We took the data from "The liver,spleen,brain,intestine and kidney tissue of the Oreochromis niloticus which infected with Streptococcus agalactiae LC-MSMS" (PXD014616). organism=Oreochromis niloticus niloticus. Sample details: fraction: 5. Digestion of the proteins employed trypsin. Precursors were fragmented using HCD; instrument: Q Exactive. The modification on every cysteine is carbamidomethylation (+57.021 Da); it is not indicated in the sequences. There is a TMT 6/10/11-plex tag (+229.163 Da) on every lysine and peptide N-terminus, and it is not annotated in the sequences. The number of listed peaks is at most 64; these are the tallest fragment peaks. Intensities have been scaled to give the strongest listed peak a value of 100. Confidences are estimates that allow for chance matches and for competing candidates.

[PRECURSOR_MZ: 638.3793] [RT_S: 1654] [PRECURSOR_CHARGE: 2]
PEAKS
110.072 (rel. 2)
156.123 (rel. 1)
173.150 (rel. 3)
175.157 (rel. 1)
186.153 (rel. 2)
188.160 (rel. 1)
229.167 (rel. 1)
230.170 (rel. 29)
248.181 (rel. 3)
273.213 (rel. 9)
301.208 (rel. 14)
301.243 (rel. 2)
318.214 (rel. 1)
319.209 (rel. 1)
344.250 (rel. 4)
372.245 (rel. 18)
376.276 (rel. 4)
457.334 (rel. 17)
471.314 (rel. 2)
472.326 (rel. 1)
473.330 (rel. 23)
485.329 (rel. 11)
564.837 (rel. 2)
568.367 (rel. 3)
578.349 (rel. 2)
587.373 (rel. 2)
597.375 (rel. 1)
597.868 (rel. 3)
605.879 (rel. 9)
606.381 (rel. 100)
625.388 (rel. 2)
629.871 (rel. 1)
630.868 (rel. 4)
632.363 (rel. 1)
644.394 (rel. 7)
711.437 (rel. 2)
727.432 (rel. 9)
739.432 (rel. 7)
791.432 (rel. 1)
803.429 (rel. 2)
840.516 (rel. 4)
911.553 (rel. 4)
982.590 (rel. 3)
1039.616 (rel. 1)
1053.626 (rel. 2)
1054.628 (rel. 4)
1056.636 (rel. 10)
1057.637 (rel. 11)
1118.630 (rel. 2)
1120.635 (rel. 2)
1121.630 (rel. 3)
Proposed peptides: {"AAIM[+15.9949]GNPK": 0.99}
Modifications: oxidation on M4 | Calculated mass: 1274.7422 Da | Intensity explained: 77% | Cleavages seen: 7 of 7 | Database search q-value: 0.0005 | Protein match: Hemoglobin subunit epsilon 1 (HBE1, A0A669B8U4) | Taxon: Oreochromis niloticus | Measured neutral mass: 1274.744 Da | Termini: one end was not made by the enzyme | Residues the ladder does not order: none
Annotated peaks: 376.28 y1, 473.33 y2, 587.37 y3, 644.39 y4, 791.43 y5, 301.21 b1, 372.25 b2, 485.33 b3, 632.36 b4, 803.43 b6, 727.43 y5-64, 840.52 y6-64, 911.55 y7-64, 568.37 b4-64, 625.39 b5-64, 739.43 b6-64, 273.21 a1, 344.25 a2, 457.33 a3, 606.38 p-64^2, 629.87 p-17^2, 230.17 intact tag